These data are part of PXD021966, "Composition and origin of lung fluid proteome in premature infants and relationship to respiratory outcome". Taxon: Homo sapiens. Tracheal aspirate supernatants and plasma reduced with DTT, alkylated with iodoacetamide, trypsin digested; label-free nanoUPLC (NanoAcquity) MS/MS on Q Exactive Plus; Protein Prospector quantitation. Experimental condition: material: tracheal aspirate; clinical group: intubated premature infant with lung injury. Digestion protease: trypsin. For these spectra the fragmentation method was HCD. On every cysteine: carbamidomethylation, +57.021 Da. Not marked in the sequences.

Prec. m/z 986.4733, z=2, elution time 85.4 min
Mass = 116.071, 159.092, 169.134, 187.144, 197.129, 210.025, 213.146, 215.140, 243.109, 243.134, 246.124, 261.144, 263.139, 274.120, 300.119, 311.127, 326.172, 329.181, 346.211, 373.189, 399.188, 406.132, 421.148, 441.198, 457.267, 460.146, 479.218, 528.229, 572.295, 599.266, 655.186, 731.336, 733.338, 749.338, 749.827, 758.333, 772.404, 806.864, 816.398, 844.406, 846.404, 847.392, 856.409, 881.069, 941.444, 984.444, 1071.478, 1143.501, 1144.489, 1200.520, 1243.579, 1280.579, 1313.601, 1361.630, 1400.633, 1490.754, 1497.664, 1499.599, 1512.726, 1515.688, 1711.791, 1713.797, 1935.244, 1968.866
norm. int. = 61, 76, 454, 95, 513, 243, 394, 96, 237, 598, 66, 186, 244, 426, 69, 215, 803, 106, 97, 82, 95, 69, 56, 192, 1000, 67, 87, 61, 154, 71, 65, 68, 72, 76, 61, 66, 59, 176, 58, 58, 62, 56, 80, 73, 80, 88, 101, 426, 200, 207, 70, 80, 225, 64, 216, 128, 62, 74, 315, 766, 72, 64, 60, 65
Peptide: SWVPHTFESELSDPVEL 99%
PTMs: none
Monoisotopic mass: 1970.9262 Da
Precursor error: +3.0 ppm
Share of listed intensity explained: 62%
Backbone bonds with an ion: 10 of 16
From protein: Alpha-1B-glycoprotein (A1BG, P04217)
Measured neutral mass: 1970.932 Da
Order not shown by the fragments: S1-W2, P4-E8, E16-L17
Fragment matches: y2 = 261.144; y4 = 457.267; y5 = 572.295; y7 = 772.404; b2 = 274.120; b3 = 373.189; b8 = 984.444; b9 = 1071.478; b10 = 1200.520; b11 = 1313.601; b12 = 1400.633; b13 = 1515.688; b13++ = 758.333; b14++ = 806.864; b15 = 1711.791; b15++ = 856.409; y2-H2O = 243.134; b13-H2O = 1497.664; b13-H2O++ = 749.338; b15-H2O++ = 847.392; a2 = 246.124; int. VP-CO = 169.134; int. VP = 197.129; int. SDP = 300.119; int. PVE = 326.172; int. SDPV = 399.188; int. DPVE = 441.198; imm. W = 159.092